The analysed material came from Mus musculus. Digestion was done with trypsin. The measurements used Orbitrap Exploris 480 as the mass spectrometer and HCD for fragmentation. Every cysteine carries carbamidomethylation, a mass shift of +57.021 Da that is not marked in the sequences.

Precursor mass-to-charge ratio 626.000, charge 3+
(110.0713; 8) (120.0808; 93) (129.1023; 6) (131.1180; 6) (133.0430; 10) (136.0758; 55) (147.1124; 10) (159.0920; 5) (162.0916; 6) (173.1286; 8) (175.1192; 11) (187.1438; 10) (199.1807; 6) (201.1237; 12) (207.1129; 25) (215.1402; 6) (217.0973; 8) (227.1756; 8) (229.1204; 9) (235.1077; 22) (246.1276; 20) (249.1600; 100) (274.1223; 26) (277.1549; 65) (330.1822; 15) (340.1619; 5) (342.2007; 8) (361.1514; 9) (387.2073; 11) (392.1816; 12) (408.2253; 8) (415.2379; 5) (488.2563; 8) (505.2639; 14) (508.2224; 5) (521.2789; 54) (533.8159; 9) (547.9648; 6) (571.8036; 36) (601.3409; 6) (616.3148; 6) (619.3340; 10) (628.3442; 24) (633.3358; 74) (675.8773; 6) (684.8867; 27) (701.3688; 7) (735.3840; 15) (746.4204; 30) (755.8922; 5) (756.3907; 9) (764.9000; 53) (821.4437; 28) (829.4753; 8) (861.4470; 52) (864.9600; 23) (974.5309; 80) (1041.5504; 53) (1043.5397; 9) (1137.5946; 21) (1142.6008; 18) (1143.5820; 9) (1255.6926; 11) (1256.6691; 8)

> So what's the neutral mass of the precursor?
The calculation (m/z − 1.00728) × 3 returns 1874.978 Da.

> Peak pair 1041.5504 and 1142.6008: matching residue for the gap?
It works out to 101.0504, which fits threonine (T) (residue mass 101.0477).

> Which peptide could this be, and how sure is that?
1. FSLCILTPDKEHFIR, 0.99

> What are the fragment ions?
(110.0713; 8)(imm. H) (120.0808; 93)(imm. F) (129.1023; 6)(unknown) (131.1180; 6)(unknown) (133.0430; 10)(imm. C(cam)) (136.0758; 55)(unknown) (147.1124; 10)(unknown) (159.0920; 5)(unknown) (162.0916; 6)(unknown) (173.1286; 8)(internal SL-CO) (175.1192; 11)(y1) (187.1438; 10)(internal LT-CO) (199.1807; 6)(internal IL-CO) (201.1237; 12)(internal SL) (207.1129; 25)(a2) (215.1402; 6)(internal LT) (217.0973; 8)(b2-H2O) (227.1756; 8)(internal IL) (229.1204; 9)(unknown) (235.1077; 22)(b2) (246.1276; 20)(internal LC-CO) (249.1600; 100)(unknown) (274.1223; 26)(internal LC) (277.1549; 65)(unknown) (330.1822; 15)(b3-H2O) (340.1619; 5)(unknown) (342.2007; 8)(unknown) (361.1514; 9)(internal SLC) (387.2073; 11)(internal LCI) (392.1816; 12)(unknown) (408.2253; 8)(unknown) (415.2379; 5)(y6++) (488.2563; 8)(internal CILT) (505.2639; 14)(unknown) (508.2224; 5)(b4) (521.2789; 54)(y8++) (533.8159; 9)(unknown) (547.9648; 6)(y13+++) (571.8036; 36)(y9++) (601.3409; 6)(unknown) (616.3148; 6)(unknown) (619.3340; 10)(y10-H2O++) (628.3442; 24)(y10++) (633.3358; 74)(unknown) (675.8773; 6)(y11-H2O++) (684.8867; 27)(y11++) (701.3688; 7)(y5) (735.3840; 15)(unknown) (746.4204; 30)(unknown) (755.8922; 5)(y12-H2O++) (756.3907; 9)(y12-NH3++) (764.9000; 53)(y12++) (821.4437; 28)(y13++) (829.4753; 8)(y6) (861.4470; 52)(unknown) (864.9600; 23)(y14++) (974.5309; 80)(unknown) (1041.5504; 53)(y8) (1043.5397; 9)(unknown) (1137.5946; 21)(unknown) (1142.6008; 18)(y9) (1143.5820; 9)(unknown) (1255.6926; 11)(y10) (1256.6691; 8)(unknown)
Likely co-fragmented peptide: IYLDLPQNFK, charge 2, m/z 625.84; its peaks: y1 147.11, b2 277.15, y3 408.23, b4 505.26, y5 633.34, y6 746.42, y7 861.45, y8 974.53, y9 1137.59